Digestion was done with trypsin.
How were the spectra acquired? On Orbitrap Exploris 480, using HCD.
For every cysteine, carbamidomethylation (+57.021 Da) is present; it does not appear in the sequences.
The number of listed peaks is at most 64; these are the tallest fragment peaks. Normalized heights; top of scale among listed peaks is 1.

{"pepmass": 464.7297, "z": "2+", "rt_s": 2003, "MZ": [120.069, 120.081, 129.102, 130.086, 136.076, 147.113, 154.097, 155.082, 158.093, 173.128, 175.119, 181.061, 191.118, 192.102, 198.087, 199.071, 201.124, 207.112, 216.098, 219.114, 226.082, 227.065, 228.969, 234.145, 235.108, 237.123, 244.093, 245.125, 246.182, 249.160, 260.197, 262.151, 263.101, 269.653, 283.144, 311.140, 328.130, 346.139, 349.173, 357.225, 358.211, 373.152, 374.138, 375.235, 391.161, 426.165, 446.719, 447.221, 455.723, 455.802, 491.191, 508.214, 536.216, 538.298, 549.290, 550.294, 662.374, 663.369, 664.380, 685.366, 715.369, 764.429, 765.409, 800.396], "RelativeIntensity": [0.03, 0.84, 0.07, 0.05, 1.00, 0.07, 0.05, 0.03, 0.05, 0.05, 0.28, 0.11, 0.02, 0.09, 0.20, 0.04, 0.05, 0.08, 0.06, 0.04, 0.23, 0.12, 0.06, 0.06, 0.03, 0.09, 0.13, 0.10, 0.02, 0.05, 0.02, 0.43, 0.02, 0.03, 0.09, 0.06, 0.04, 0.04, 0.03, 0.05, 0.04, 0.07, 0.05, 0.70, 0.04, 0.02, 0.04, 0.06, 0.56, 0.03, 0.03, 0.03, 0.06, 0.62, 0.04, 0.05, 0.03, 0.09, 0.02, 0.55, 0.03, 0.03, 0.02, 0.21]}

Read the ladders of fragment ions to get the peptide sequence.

The precursor is at m/z 464.7297, its charge is 2+, and its neutral mass is 927.445 Da.

y ions: C-terminus first, starting mass water plus a proton (19.018):
y1 175.119: +156.101 = R
y2 262.151: +87.032 = S
y3 375.235: +113.084 = L/I
y4 538.298: +163.063 = Y
y5 685.366: +147.068 = F
y6 800.396: +115.030 = D
The whole peptide (MH+) lies 128.06 above the last y ion, matching Q

b series, read from the N-terminus, starting from a proton (1.007):
b2 244.093: +243.086 = possibly D + Q, or E + N, or G + W
b3 391.161: +147.068 = F

It matches QDFYLSR, which is 927.445 Da by calculation. Telling L from I takes more than these masses.

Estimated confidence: 0.99
Fragment assignments: 175.119 (y1), 262.151 (y2), 375.235 (y3), 538.298 (y4), 269.653 (y4^2), 685.366 (y5), 800.396 (y6), 244.093 (b2), 391.161 (b3), 158.093 (y1-17), 245.125 (y2-17), 357.225 (y3-18), 358.211 (y3-17), 226.082 (b2-18), 227.065 (b2-17), 373.152 (b3-18), 374.138 (b3-17), 536.216 (b4-18), 216.098 (a2), 455.723 (precursor-18^2), 173.128 (internal LS-28), 201.124 (internal LS), 235.108 (internal DF-28), 263.101 (internal DF), 283.144 (internal FY-28), 311.140 (internal FY), 426.165 (internal DFY), 120.081 (F immonium), 136.076 (Y immonium)